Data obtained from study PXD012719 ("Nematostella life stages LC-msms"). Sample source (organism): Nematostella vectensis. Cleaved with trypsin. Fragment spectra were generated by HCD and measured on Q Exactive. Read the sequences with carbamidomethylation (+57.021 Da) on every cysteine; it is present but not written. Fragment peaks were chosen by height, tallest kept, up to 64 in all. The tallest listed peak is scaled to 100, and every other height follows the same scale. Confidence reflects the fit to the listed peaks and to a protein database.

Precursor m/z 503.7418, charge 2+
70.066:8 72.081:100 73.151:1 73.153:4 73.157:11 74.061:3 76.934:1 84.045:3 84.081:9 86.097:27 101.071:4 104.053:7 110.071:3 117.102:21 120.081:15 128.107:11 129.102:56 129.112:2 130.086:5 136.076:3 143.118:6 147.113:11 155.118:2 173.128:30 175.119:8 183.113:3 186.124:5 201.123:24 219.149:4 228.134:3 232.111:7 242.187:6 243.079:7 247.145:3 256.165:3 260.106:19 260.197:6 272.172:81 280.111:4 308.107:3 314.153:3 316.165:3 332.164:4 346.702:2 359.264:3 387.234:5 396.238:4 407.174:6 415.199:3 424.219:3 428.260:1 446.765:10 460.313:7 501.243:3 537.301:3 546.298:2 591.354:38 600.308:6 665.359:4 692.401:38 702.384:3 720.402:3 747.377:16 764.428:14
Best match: VCFVNDPR
ID confidence: confident, 99%
Next best: none
Modifications: only the fixed ones | Mass error: -1.1 ppm | Matched intensity: 38% | Source protein: Bleomycin hydrolase (NEMVEDRAFT_v1g86594, A7RM23) | Protein positions: 271-278 | Species: Nematostella vectensis | Neutral mass: 1005.469 Da | Residues whose order the peaks leave open: V1-C2, N5-D6
Marked peaks: 70.066 imm. P | 72.081 imm. V | 120.081 imm. F | 129.112 imm. R | 175.119 y1 | 232.111 a2 | 260.106 b2 | 272.172 y2 | 407.174 b3 | 501.243 y4 | 600.308 y5 | 747.377 y6